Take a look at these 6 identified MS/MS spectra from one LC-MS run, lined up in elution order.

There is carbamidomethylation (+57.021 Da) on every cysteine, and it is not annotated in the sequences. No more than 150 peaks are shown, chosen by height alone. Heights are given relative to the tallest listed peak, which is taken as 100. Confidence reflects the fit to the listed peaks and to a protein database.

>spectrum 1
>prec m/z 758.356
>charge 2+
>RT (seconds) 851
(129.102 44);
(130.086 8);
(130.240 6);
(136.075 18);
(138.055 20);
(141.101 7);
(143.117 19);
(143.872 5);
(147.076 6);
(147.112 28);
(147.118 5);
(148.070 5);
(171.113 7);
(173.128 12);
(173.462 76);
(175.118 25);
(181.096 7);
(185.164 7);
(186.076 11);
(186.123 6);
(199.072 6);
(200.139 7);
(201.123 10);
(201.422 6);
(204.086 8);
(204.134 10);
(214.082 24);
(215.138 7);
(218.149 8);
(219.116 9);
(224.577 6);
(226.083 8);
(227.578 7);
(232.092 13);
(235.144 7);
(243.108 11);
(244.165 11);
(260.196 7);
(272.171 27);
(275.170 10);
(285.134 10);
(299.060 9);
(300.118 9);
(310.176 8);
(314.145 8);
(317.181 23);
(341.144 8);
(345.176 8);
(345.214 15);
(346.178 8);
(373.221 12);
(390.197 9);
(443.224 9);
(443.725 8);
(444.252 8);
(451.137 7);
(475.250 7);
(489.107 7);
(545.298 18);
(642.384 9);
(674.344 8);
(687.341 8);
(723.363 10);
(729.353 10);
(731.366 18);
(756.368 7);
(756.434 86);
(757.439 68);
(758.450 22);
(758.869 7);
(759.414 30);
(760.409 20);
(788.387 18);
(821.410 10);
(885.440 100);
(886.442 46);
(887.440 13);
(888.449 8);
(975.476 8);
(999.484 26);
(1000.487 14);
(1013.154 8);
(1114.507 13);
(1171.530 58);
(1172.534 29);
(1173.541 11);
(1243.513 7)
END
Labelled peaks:
m/z 175.12: y1+
m/z 272.17: y2+
m/z 373.22: y3+
m/z 444.25: y4+
m/z 545.30: y5+
m/z 674.34: y6+
m/z 731.37: y7+
m/z 788.39: y8+
m/z 885.44: y9+
m/z 443.22: y9++
m/z 999.48: y10+
m/z 1114.51: y11+
m/z 1171.53: y12+
m/z 232.09: b3+
m/z 345.18: b4+
m/z 214.08: b3-H2O+
m/z 147.08: a2+
m/z 317.18: a4+
m/z 341.14: int. PGGE
m/z 443.73: y9++ isotope
m/z 886.44: y9+ isotope
m/z 887.44: y9+ 2nd isotope
m/z 888.45: y9+ 3rd isotope
m/z 1000.49: y10+ isotope
m/z 1172.53: y12+ isotope
m/z 1173.54: y12+ 2nd isotope
Call: SSGIGDNPGGETATPR [99%]
PTMs: none
Formula: C60H98N20O26
Intensity explained: 40%
Bond coverage: 13 of 15
Residues the ladder does not order: S1-G3

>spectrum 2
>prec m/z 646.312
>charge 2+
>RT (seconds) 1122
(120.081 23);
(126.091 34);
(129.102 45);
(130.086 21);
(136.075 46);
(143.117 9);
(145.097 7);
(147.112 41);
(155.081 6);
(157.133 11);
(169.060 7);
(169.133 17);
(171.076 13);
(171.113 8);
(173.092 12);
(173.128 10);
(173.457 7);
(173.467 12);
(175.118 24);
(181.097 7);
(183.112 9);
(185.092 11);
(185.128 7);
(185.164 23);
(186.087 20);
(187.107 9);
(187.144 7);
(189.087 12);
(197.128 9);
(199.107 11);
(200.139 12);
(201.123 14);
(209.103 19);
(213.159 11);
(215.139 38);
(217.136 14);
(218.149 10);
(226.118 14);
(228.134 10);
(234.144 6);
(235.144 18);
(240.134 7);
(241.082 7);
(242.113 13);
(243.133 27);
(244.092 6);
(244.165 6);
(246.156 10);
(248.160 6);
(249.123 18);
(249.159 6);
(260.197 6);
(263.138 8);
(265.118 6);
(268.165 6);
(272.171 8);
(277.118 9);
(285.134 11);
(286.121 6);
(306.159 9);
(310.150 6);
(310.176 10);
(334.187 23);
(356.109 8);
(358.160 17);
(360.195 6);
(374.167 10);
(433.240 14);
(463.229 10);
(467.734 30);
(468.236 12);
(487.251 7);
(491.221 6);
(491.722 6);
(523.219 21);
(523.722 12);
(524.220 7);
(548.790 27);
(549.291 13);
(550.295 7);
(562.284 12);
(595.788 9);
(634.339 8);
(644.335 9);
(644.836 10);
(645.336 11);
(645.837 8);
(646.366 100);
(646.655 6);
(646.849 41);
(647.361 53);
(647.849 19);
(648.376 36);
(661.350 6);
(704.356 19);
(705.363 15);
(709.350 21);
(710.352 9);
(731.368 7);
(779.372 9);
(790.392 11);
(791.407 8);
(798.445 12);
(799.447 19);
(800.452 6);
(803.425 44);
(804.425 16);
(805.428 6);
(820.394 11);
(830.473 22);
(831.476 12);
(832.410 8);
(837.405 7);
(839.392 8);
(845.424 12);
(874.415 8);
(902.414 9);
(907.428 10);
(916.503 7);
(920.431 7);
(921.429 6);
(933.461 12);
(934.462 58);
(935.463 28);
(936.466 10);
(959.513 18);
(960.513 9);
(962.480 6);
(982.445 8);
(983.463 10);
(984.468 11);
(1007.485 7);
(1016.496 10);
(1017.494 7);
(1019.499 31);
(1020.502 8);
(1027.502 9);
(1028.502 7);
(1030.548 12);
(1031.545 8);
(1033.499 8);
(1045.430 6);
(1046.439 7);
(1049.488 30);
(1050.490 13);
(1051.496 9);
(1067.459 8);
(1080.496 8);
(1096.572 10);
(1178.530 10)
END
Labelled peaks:
m/z 147.11: y1+
m/z 248.16: y2+
m/z 433.24: y4+
m/z 562.28: y5+
m/z 709.35: y6+
m/z 837.41: y7+
m/z 934.46: y8+
m/z 467.73: y8++
m/z 1049.49: y9+
m/z 1178.53: y10+
m/z 243.13: b2+
m/z 358.16: b3+
m/z 129.10: y1-H2O+
m/z 130.09: y1-NH3+
m/z 215.14: a2+
m/z 120.08: imm. F
m/z 468.24: y8++ isotope
m/z 710.35: y6+ isotope
m/z 935.46: y8+ isotope
m/z 936.47: y8+ 2nd isotope
m/z 1050.49: y9+ isotope
m/z 1051.50: y9+ 2nd isotope
Call: IEDPQFEGQTK [99%]
PTMs: none
Formula: C56H86N14O21
Intensity explained: 23%
Bond coverage: 9 of 10
Residues the ladder does not order: G8-Q9

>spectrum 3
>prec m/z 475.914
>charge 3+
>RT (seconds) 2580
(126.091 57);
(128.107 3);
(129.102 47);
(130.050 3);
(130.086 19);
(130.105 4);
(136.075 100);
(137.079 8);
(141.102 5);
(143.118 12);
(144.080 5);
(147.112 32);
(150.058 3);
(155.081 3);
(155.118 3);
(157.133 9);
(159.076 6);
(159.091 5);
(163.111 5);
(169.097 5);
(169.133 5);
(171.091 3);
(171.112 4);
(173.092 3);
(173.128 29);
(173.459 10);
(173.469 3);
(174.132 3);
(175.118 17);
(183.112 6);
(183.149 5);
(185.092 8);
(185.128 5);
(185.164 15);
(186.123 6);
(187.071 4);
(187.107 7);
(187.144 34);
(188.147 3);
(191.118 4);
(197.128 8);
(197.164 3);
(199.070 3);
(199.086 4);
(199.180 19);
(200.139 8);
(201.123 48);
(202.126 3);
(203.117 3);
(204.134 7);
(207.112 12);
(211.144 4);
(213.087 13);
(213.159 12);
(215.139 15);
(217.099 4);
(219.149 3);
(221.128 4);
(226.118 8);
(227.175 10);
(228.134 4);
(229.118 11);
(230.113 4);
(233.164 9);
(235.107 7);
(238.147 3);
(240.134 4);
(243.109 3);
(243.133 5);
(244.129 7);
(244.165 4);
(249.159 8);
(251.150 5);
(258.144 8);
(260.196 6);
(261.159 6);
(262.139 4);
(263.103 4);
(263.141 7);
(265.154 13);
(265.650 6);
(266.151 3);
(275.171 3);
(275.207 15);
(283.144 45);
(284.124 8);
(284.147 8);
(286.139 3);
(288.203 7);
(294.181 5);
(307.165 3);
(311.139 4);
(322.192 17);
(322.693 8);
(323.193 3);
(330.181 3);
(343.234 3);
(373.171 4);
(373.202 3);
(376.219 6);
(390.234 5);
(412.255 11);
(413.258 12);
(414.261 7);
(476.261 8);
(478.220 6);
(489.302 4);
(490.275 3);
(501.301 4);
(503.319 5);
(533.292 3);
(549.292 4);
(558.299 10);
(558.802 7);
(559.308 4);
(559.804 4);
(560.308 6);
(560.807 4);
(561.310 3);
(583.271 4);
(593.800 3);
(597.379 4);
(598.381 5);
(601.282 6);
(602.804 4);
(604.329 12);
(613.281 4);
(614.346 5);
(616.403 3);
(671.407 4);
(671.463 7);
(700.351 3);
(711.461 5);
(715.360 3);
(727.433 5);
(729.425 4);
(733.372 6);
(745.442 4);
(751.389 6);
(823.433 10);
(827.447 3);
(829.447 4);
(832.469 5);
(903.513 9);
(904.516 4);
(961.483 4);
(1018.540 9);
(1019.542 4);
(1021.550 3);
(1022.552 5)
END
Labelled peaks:
m/z 147.11: y1+
m/z 275.21: y2+
m/z 390.23: y3+
m/z 503.32: y4+
m/z 616.40: y5+
m/z 745.44: y6+
m/z 832.47: y7+
m/z 903.51: y8+
m/z 1018.54: y9+
m/z 558.30: y10++
m/z 311.14: b2+
m/z 129.10: y1-H2O+
m/z 130.09: y1-NH3+
m/z 187.11: y3-NH3++
m/z 727.43: y6-H2O+
m/z 549.29: y10-H2O++
m/z 283.14: a2+
m/z 284.12: int. PDA
m/z 613.28: int. PDASEL
m/z 136.08: imm. Y
m/z 130.11: y1-H2O+ isotope
m/z 137.08: imm. Y isotope
m/z 284.15: a2+ isotope
m/z 558.80: y10++ isotope
m/z 559.31: y10++ 2nd isotope
m/z 559.80: y10++ 3rd isotope
m/z 904.52: y8+ isotope
m/z 1019.54: y9+ isotope
Call: FYPDASELLDKK [99%]
PTMs: none
Formula: C66H100N14O21
Intensity explained: 31%
Bond coverage: 10 of 11
Residues the ladder does not order: F1-Y2

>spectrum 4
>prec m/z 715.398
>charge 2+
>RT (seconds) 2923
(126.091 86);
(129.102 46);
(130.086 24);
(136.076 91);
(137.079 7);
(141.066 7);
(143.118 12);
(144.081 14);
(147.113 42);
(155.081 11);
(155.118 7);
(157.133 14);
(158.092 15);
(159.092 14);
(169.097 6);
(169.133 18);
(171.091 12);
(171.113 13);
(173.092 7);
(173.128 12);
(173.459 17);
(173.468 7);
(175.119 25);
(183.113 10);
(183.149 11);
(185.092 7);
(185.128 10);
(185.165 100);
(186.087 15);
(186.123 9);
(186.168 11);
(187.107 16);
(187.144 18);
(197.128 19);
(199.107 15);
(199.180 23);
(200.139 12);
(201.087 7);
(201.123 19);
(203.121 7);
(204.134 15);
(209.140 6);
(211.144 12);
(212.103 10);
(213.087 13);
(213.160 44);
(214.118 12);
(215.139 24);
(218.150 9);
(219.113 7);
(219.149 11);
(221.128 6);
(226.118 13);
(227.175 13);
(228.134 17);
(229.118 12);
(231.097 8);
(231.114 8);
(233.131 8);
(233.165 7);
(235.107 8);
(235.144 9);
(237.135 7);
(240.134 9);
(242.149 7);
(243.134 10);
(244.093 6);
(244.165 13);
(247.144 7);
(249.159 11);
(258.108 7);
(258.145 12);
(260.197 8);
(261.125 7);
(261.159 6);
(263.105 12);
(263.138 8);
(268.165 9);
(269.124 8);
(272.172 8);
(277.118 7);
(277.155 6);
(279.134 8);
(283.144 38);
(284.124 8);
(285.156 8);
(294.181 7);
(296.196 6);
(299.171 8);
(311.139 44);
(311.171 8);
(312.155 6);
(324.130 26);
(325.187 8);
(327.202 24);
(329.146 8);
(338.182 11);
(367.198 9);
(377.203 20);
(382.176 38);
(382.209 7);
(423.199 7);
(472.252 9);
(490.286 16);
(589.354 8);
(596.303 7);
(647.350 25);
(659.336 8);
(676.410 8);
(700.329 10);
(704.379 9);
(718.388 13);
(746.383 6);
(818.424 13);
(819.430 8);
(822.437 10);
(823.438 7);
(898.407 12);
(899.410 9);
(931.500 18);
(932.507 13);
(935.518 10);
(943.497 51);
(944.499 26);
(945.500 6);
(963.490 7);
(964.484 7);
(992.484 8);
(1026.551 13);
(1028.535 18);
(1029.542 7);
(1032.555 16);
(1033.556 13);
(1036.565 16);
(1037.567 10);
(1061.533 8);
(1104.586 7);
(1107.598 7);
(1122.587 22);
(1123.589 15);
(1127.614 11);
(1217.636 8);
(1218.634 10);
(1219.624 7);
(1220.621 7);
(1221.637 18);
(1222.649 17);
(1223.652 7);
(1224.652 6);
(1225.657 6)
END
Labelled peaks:
m/z 147.11: y1+
m/z 377.20: y3+
m/z 490.29: y4+
m/z 589.35: y5+
m/z 704.38: y6+
m/z 818.42: y7+
m/z 931.50: y8+
m/z 1032.56: y9+
m/z 1217.64: y11+
m/z 213.16: b2+
m/z 327.20: b3+
m/z 129.10: y1-H2O+
m/z 130.09: y1-NH3+
m/z 258.15: y2-H2O+
m/z 1036.57: b10-NH3+
m/z 185.17: a2+
m/z 285.16: int. VNA
m/z 329.15: int. NDV
m/z 186.17: a2+ isotope
m/z 819.43: y7+ isotope
m/z 932.51: y8+ isotope
m/z 1033.56: y9+ isotope
m/z 1037.57: b10-NH3+ isotope
m/z 1218.63: y11+ isotope
Call: LVNATLNDVLTEK [99%]
PTMs: none
Formula: C62H108N16O22
Intensity explained: 23%
Bond coverage: 10 of 12
Residues the ladder does not order: L1-V2, T11-E12

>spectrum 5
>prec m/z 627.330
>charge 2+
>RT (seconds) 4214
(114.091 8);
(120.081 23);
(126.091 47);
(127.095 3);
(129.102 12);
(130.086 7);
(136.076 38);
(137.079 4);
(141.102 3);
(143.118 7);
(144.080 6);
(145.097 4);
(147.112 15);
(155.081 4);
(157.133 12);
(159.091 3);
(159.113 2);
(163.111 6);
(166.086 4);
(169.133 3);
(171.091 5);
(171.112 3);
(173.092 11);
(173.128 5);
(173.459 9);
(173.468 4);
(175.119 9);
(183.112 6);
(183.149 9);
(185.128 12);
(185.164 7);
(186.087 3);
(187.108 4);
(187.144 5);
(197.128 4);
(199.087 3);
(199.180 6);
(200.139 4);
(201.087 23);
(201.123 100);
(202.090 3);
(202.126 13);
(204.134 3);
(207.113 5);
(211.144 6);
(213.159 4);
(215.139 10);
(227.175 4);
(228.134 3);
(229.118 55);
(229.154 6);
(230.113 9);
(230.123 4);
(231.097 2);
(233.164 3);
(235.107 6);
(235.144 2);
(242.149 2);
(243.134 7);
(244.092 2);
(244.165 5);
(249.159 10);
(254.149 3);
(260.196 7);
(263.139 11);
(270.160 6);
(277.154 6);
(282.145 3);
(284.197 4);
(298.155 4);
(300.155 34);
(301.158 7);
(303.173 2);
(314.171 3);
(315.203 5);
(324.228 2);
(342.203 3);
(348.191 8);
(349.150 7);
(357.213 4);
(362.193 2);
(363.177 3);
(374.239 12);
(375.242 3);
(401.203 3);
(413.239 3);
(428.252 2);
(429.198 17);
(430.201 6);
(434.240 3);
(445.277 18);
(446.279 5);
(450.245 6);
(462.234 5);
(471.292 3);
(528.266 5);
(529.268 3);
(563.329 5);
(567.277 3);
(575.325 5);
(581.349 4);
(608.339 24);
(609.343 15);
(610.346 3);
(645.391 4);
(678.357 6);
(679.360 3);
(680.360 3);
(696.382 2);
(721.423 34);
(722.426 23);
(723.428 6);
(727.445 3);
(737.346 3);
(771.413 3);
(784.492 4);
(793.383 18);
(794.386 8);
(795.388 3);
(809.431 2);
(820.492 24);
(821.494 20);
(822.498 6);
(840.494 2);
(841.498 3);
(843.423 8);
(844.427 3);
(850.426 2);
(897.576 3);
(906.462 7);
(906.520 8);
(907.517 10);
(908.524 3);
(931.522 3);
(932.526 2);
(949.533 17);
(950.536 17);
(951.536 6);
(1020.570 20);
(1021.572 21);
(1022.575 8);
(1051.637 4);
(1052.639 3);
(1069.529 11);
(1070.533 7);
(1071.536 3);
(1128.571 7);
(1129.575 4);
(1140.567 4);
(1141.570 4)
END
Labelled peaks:
m/z 175.12: y1+
m/z 303.17: y3+
m/z 450.25: y4+
m/z 563.33: y5+
m/z 678.36: y6+
m/z 793.38: y7+
m/z 906.46: y8+
m/z 1069.53: y9+
m/z 1140.57: y10+
m/z 185.13: b2+
m/z 348.19: b3+
m/z 157.13: a2+
m/z 120.08: imm. F
m/z 136.08: imm. Y
m/z 137.08: imm. Y isotope
m/z 679.36: y6+ isotope
m/z 794.39: y7+ isotope
m/z 795.39: y7+ 2nd isotope
m/z 1070.53: y9+ isotope
m/z 1071.54: y9+ 2nd isotope
m/z 1141.57: y10+ isotope
Call: LAYLDDIFGAR [99%]
PTMs: none
Formula: C58H88N14O17
Intensity explained: 15%
Bond coverage: 9 of 10
Residues the ladder does not order: G9-A10

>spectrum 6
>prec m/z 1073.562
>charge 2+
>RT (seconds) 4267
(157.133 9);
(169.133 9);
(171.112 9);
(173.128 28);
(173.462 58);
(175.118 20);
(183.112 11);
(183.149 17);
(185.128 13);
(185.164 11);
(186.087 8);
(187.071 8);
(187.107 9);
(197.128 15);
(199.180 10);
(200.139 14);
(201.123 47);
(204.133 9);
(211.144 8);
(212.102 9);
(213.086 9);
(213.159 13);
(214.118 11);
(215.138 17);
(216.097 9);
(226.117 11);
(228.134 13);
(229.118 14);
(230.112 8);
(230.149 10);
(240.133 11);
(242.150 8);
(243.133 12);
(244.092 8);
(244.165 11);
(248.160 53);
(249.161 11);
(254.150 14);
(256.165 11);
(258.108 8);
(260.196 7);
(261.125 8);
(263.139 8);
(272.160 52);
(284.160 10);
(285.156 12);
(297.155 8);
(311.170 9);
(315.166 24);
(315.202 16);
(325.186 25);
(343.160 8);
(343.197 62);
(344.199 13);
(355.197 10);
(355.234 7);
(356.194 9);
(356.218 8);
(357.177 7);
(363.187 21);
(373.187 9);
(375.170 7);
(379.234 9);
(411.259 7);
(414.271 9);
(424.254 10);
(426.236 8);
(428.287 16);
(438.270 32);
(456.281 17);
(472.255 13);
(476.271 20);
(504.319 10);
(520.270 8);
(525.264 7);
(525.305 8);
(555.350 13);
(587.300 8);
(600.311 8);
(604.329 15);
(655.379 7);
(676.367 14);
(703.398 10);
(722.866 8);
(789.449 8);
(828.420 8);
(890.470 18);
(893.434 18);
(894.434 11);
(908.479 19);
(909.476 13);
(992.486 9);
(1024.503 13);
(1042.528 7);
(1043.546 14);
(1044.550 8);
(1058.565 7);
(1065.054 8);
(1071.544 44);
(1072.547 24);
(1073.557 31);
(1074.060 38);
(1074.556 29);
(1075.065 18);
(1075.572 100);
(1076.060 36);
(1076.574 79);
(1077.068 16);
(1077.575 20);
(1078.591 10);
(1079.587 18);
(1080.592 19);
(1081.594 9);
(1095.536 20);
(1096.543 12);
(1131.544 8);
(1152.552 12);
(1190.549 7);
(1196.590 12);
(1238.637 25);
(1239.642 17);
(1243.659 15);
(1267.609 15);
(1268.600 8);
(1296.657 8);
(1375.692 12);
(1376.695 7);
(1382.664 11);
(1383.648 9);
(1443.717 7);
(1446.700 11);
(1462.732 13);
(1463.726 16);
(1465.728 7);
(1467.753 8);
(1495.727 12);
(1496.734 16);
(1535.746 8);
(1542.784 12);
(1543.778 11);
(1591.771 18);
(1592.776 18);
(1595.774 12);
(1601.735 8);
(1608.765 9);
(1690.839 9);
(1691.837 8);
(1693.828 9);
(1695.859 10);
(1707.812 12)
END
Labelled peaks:
m/z 248.16: y2+
m/z 363.19: y3+
m/z 476.27: y4+
m/z 604.33: y5+
m/z 703.40: y6+
m/z 1075.57: y9+
m/z 1238.64: y10+
m/z 1375.69: y11+
m/z 1462.73: y12+
m/z 1591.77: y13+
m/z 1690.84: y14+
m/z 201.12: b2+
m/z 272.16: b3+
m/z 343.20: b4+
m/z 456.28: b5+
m/z 555.35: b6+
m/z 908.48: b9+
m/z 1071.54: b10+
m/z 1296.66: b12+
m/z 1443.72: b13+
m/z 1542.78: b14+
m/z 230.15: y2-H2O+
m/z 587.30: y5-NH3+
m/z 722.87: y12-H2O++
m/z 183.11: b2-H2O+
m/z 254.15: b3-H2O+
m/z 325.19: b4-H2O+
m/z 438.27: b5-H2O+
m/z 890.47: b9-H2O+
m/z 173.13: a2+
m/z 244.17: a3+
m/z 315.20: a4+
m/z 428.29: a5+
m/z 1043.55: a10+
m/z 1065.05: precursor-NH3++
m/z 1073.56: precursor++
m/z 157.13: int. LA-CO
m/z 185.13: int. LA
m/z 185.16: int. LV-CO
m/z 200.14: int. VQ-CO
m/z 213.16: int. LV
m/z 226.12: int. PQ
m/z 228.13: int. VQ
m/z 229.12: int. VE
m/z 242.15: int. QL
m/z 256.17: int. LAA
m/z 261.13: int. YP
m/z 355.23: int. AALV
m/z 357.18: int. QLD
m/z 373.19: int. PQF
m/z 472.26: int. PQFV
m/z 600.31: int. PQFVQ
m/z 249.16: y2+ isotope
m/z 344.20: b4+ isotope
m/z 909.48: b9+ isotope
m/z 1044.55: a10+ isotope
m/z 1072.55: b10+ isotope
m/z 1074.06: precursor++ isotope
m/z 1074.56: precursor++ 2nd isotope
m/z 1075.07: precursor++ 3rd isotope
m/z 1076.57: y9+ isotope
m/z 1077.58: y9+ 2nd isotope
m/z 1239.64: y10+ isotope
m/z 1376.70: y11+ isotope
m/z 1463.73: y12+ isotope
m/z 1543.78: b14+ isotope
m/z 1592.78: y13+ isotope
m/z 1691.84: y14+ isotope
Call: SLAALVESHYPQFVQLDTK [99%]
PTMs: none
Formula: C98H152N24O30
Intensity explained: 58%
Bond coverage: 15 of 18
Residues the ladder does not order: S1-L2, P11-Q12, T18-K19

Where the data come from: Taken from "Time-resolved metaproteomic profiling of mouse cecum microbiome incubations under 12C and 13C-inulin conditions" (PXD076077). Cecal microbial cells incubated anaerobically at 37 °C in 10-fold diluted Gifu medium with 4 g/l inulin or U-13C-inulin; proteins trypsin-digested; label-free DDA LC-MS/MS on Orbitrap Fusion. enzyme=trypsin. Fragmentation by HCD; spectra measured on Orbitrap Fusion.